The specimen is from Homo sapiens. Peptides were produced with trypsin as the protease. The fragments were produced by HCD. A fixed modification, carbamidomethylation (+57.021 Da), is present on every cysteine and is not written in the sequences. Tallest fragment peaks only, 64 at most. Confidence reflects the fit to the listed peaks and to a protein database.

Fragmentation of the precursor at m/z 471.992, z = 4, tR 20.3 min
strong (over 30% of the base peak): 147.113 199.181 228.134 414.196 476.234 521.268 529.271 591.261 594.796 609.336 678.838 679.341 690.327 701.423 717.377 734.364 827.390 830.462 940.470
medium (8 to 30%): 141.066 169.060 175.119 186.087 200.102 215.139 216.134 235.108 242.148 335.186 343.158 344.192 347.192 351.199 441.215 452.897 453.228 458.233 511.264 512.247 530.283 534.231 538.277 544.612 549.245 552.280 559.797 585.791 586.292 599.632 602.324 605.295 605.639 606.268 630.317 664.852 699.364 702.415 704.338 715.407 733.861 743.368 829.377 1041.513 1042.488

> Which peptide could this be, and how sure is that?
1. ANSKQPAFTIHVDEAEK (confident)

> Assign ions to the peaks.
[(147.113, "y1"), (169.060, "b2-NH3"), (186.087, "b2"), (215.139, "internal TI"), (216.134, "internal SK"), (344.192, "internal SKQ"), (347.192, "y3"), (414.196, "y7^2"), (452.897, "y12^3"), (453.228, "y12^3+i"), (458.233, "internal NSKQ"), (476.234, "y4"), (511.264, "b5-H2O"), (512.247, "b5-NH3"), (521.268, "y9^2"), (529.271, "b5"), (538.277, "y14^3"), (585.791, "y10-H2O^2"), (586.292, "y10-NH3^2"), (591.261, "y5"), (594.796, "y10^2"), (630.317, "y11^2"), (678.838, "y12^2"), (679.341, "b7-H2O"), (690.327, "y6"), (733.861, "y13-H2O^2"), (734.364, "y13-NH3^2"), (827.390, "y7"), (940.470, "y8"), (1041.513, "y9")]

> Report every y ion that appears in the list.
y1, y3, y4, y5, y6, y7, y8, y9, y10, y11, y12 and y14.

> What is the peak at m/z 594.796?
The ion y10^2 accounts for m/z 594.796: the last 10 residues (FTIHVDEAEK), charge 2+.